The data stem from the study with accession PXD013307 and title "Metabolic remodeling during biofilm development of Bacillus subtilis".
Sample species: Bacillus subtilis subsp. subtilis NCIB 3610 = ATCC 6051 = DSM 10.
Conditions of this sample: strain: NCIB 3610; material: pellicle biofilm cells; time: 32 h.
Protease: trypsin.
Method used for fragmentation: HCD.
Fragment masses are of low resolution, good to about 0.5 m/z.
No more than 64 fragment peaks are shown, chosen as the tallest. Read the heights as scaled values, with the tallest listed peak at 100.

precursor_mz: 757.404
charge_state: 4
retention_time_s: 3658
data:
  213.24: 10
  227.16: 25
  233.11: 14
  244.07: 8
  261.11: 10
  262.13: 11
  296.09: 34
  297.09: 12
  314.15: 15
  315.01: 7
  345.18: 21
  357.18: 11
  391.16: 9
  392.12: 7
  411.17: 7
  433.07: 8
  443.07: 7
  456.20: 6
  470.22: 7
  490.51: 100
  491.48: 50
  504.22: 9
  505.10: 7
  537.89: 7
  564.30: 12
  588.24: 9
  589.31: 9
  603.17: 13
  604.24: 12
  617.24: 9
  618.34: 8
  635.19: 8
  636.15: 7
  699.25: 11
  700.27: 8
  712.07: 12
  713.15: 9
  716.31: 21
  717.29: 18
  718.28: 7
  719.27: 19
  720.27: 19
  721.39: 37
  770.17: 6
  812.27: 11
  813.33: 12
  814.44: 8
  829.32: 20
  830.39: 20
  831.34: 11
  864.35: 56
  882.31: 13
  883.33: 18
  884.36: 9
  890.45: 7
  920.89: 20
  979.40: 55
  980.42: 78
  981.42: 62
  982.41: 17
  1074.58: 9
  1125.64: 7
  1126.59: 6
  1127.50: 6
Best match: YKELQDIIAILGMDELGEEDKLVVHR, very likely
Theoretical neutral mass: 3025.5794 Da
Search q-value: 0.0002
From protein: ATP synthase subunit beta (atpD, P37809)
Residues: 377-402
Species: Bacillus subtilis
Precursor neutral mass: 3025.587 Da
Order not shown by the fragments: Y1-D6, I8-A9, G12-M13, D14-V23, V24-R26
What each peak is:
411.17	y3
537.89	b9++
770.17	y13++
864.35	y15++
890.45	b7
920.89	y16++
1074.58	b9
1125.64	y20++